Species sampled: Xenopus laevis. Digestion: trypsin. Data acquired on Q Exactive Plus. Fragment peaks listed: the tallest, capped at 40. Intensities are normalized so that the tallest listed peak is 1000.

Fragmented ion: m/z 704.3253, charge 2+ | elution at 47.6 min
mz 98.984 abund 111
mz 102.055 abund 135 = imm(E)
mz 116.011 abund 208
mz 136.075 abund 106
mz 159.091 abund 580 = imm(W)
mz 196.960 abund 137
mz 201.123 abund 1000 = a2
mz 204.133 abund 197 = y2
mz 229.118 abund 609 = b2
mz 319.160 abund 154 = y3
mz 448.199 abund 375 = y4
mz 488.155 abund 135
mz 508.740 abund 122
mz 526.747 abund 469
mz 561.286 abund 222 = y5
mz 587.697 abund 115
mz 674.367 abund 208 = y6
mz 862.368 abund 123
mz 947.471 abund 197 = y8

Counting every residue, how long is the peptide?
12 amino acid residues.

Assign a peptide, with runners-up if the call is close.
VEECSWLIEDGK
Estimated probability: 0.99

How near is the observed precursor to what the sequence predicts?
With a calculated m/z of 704.3267, the error comes to -1.9 ppm.

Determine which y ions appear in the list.
y2, y3, y4, y5, y6 and y8.